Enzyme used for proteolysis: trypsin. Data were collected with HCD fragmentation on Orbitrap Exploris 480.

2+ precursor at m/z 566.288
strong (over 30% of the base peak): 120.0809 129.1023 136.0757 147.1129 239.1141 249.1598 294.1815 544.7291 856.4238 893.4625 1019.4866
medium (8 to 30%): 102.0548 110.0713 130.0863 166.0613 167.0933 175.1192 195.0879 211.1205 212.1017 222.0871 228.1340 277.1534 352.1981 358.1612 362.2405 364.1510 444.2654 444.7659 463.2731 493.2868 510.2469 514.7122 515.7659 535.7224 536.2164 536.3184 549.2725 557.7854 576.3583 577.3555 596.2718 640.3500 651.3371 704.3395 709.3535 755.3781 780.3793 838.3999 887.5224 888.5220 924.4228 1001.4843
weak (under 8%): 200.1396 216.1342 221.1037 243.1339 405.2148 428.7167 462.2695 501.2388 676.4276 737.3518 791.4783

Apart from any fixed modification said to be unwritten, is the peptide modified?
The answer is no.

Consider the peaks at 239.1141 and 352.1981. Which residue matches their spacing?
That is a gap of 113.0840, so it matches leucine or isoleucine (L/I) (residue mass 113.0841).

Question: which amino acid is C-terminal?
Lysine, written K.

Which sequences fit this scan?
THIEDLEFK
Confidence: almost certain
Next best: -

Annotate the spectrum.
{"b2": 239.1141, "y7": 893.4625, "y2": 294.1815, "y1-H2O": 129.1023, "y1": 147.1129, "immonium F": 120.0809, "y8 2+": 515.7659, "y6": 780.3793, "b3": 352.1981, "b7": 838.3999, "y1-NH3": 130.0863, "b5": 596.2718, "y2-NH3": 277.1534, "int. IED": 358.1612, "immonium H": 110.0713, "a2": 211.1205, "b6": 709.3535, "immonium E": 102.0548, "y5": 651.3371, "b2-H2O": 221.1037, "y3-H2O": 405.2148}

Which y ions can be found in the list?
y1, y2, y5, y6, y7 and y8.

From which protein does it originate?
Peptide chain release factor 2 (prfB, F0RAG7, Cellulophaga lytica), residues 102 to 110.

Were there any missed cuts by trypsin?
Count: 0.